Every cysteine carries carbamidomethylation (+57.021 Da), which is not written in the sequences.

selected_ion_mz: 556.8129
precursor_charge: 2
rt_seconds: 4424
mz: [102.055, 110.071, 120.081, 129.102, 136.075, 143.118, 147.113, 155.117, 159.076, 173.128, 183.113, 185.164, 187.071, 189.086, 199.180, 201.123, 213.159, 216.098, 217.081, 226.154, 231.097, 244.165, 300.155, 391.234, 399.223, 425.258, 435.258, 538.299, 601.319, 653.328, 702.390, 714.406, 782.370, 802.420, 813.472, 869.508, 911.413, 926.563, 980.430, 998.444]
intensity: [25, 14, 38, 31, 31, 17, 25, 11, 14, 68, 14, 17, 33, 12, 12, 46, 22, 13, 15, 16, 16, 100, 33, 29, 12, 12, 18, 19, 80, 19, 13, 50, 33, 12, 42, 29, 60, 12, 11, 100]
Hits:
1) GEIVIPDLEK [0.99]
Mods: none | Precursor mass error: -1.1 ppm | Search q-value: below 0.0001 | Observed mass: 1111.611 Da
Peak assignments: immonium E = 102.055, y1-H2O = 129.102, y1 = 147.113, a2 = 159.076, b2 = 187.071, b3 = 300.155, b4 = 399.223, y5 = 601.319, y6 = 714.406, y7 = 813.472, y8 = 926.563
Another precursor seems to contribute: ISEEDFFPK, 2+, precursor 556.27. Ions: b2 = 201.123, y2 = 244.165, y3 = 391.234, y4 = 538.299, y5 = 653.328, y6 = 782.370, y7 = 911.413, y8 = 998.444

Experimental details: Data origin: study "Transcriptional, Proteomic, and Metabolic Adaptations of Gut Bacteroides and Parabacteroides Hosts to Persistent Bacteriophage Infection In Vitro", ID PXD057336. Proteolysis: trypsin. Spectra were acquired by HCD fragmentation; the instrument was Orbitrap Exploris 480.